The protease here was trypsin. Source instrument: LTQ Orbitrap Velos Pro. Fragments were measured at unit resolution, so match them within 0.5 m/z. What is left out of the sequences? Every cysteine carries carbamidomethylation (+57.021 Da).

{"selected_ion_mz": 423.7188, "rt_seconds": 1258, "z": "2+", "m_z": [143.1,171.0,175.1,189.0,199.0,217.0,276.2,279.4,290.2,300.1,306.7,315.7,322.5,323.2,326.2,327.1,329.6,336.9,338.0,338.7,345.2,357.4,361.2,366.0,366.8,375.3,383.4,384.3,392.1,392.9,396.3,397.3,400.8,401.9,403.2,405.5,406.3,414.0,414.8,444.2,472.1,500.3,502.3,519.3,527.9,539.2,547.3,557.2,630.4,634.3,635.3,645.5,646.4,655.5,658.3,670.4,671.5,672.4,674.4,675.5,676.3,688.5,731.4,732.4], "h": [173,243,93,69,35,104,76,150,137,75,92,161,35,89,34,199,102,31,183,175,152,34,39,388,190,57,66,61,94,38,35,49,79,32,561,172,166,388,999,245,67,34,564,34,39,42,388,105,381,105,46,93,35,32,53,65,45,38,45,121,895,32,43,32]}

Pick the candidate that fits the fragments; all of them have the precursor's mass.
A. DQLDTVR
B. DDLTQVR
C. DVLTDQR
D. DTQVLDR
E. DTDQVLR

The answer is D. Ion types: b and y; matched: 7 for A, 5 for B, 5 for C, 13 for D and 7 for E.

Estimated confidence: firm
Fragment ions:
ion	m/z
y1	175.1
a2	189.0
b2-H2O	199.0
b2	217.0
y2	290.2
y5++	315.7
b3-H2O	327.1
b3	345.2
y6++	366.0
y3	403.2
precursor-H2O++	414.8
b4	444.2
y4	502.3
b5	557.2
y5	630.4
y6	731.4